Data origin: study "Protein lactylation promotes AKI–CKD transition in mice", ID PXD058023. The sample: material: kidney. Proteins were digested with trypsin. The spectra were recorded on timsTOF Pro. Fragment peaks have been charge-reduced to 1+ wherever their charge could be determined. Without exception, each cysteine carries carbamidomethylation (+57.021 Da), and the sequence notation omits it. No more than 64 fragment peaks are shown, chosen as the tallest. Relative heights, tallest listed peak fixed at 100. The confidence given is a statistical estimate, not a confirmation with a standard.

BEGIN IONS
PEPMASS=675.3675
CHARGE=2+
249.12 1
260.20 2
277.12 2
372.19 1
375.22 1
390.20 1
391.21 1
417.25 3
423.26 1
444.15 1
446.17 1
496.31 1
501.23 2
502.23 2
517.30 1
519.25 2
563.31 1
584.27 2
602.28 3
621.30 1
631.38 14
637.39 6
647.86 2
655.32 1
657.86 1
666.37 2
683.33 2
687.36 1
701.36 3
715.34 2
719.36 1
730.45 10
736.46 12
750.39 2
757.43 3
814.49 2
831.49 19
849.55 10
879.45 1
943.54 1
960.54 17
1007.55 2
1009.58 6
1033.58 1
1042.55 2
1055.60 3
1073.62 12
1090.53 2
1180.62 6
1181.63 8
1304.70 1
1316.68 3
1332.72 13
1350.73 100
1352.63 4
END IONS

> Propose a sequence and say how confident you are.
EFLETVK[hydroxyisobutyryl]ELR
ID confidence: very likely

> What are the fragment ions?
249.12 = a2 | 277.12 = b2 | 372.19 = b3-H2O | 390.20 = b3 | 417.25 = y3 | 501.23 = b4-H2O | 519.25 = b4 | 602.28 = b5-H2O | 631.38 = y4 | 666.37 = precursor-H2O²⁺ | 701.36 = b6-H2O | 719.36 = b6 | 730.45 = y5 | 831.49 = y6 | 960.54 = y7 | 1055.60 = y8-H2O | 1073.62 = y8

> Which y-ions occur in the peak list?
y3, y4, y5, y6, y7 and y8.